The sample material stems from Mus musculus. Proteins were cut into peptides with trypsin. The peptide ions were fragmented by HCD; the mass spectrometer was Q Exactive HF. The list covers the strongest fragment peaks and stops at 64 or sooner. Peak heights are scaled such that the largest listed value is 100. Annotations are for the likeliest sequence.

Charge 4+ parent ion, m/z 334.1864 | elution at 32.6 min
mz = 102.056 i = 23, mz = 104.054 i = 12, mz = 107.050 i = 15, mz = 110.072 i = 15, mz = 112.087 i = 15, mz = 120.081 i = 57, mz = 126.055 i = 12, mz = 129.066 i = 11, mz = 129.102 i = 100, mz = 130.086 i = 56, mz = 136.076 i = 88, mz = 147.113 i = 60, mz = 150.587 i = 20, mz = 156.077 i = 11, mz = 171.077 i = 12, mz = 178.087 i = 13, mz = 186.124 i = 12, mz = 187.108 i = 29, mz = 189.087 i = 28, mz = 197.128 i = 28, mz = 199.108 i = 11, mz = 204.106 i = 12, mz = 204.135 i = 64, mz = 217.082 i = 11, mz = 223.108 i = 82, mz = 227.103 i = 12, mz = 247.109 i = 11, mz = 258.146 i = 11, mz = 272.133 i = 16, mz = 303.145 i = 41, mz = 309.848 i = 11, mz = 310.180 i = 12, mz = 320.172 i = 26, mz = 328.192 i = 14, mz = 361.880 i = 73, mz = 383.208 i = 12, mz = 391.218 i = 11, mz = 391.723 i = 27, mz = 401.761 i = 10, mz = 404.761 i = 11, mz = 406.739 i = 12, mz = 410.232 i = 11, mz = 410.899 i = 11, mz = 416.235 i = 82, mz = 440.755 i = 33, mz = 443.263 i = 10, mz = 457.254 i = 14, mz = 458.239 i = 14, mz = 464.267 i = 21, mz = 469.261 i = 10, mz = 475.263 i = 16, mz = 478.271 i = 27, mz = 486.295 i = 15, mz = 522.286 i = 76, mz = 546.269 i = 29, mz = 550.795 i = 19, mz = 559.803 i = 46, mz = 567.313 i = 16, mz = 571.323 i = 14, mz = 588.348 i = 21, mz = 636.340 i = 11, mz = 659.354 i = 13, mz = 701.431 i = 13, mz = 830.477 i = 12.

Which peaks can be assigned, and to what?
{"147.113": "y1 +K", "204.135": "y2 +G", "475.263": "y4 +RD", "588.348": "y5 +I", "701.431": "y6 +L", "830.477": "y7 +E", "464.267": "y8++ +P", "309.848": "y8+++", "361.880": "y9+++ +R", "416.235": "y10+++ +Y", "204.106": "b3++ +SYR", "129.102": "y1-H2O", "130.086": "y1-NH3", "186.124": "y2-H2O", "187.108": "y2-NH3", "457.254": "y4-H2O", "458.239": "y4-NH3", "571.323": "y5-NH3", "406.739": "y7-H2O++", "223.108": "a2", "199.108": "internal PE-CO", "227.103": "internal PE", "320.172": "internal YR", "546.269": "internal YRPE", "102.056": "Imm-E", "112.087": "Imm-R-NH3", "136.076": "Imm-Y", "310.180": "y8+++ isotope"}

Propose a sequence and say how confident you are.
SYRPELIRDGK (99%)

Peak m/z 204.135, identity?
What appears at m/z 204.135 is y2, namely the last 2 residues (GK), charge 1+.

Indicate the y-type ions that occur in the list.
y1, y2, y4, y5, y6, y7, y8, y9 and y10.

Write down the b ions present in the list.
b3.